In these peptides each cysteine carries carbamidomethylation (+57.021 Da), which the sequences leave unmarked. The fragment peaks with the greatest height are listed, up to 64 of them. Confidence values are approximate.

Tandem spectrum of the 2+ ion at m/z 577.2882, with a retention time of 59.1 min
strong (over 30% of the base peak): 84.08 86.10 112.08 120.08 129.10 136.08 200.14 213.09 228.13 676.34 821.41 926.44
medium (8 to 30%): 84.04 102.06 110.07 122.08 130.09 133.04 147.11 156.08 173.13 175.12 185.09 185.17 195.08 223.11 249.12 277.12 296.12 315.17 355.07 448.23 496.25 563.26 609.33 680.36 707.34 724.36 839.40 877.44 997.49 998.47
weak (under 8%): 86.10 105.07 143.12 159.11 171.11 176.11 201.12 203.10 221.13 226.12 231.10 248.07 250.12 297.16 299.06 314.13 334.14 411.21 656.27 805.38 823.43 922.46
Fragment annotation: imm(L/I) at 86.10; a1 at 129.10; imm(C(cam)) at 133.04; imm(Y) at 136.08; y1 at 175.12; a2 at 200.14; b2 at 228.13; b3-H2O at 297.16; b3 at 315.17; y6-H2O++ at 411.21; y3 at 448.23; y4 at 563.26; y5 at 676.34; y6 at 839.40; y7 at 926.44; y8 at 997.49
Shortlist:
* K(fo)ASYLDCIR: good
PTMs: formylation on K1
Chemical formula: C49H80N14O16S
Mass error: +1.8 ppm
Explained intensity: 39%
Cleavages seen: 7 of 8
Order not fixed by the main ion series: C7-I8

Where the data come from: The analysed material came from Homo sapiens. Sample details: material: wound fluid; clinical group: fingertip amputation wound; treatment: silicone finger cap. The proteins were cleaved with trypsin. The peptides were measured on Q Exactive HF.